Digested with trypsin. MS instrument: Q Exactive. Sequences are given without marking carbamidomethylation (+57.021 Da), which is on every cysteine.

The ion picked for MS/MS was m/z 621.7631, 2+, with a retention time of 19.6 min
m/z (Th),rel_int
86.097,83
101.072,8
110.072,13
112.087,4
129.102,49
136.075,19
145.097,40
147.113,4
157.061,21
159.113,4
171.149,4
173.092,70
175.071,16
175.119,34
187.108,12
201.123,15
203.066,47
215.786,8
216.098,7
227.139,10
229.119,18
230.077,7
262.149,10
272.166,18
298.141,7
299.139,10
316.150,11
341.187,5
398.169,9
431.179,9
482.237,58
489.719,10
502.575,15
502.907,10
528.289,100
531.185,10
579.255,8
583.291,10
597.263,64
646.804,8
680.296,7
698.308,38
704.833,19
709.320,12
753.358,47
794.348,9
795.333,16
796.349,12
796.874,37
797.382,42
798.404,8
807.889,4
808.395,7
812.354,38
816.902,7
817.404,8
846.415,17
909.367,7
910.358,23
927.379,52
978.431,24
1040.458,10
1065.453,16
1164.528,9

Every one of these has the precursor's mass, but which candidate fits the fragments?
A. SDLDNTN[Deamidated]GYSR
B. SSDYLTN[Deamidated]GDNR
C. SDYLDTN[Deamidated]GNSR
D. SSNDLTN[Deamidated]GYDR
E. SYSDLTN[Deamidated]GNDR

A: SDLDNTN[Deamidated]GYSR. Per candidate, the matched b and y ions number 12 for A, 2 for B, 4 for C, 2 for D and 1 for E.

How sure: 0.99
Identified fragments: 86.097: imm(L/I); 112.087: imm(R-NH3); 136.075: imm(Y); 175.071: a_2; 175.119: y_1; 201.123: int DL-CO; 203.066: b_2; 216.098: int NT; 229.119: int DL; 230.077: int DN; 262.149: y_2; 298.141: b_3-H2O; 299.139: y_5 2+; 316.150: b_3; 398.169: y_7-NH3 2+; 431.179: b_4; 482.237: y_4; 579.255: y_5-H2O; 597.263: y_5; 680.296: y_6-H2O; 698.308: y_6; 794.348: y_7-H2O; 795.333: y_7-NH3; 812.354: y_7; 909.367: y_8-H2O; 910.358: y_8-NH3; 927.379: y_8; 1040.458: y_9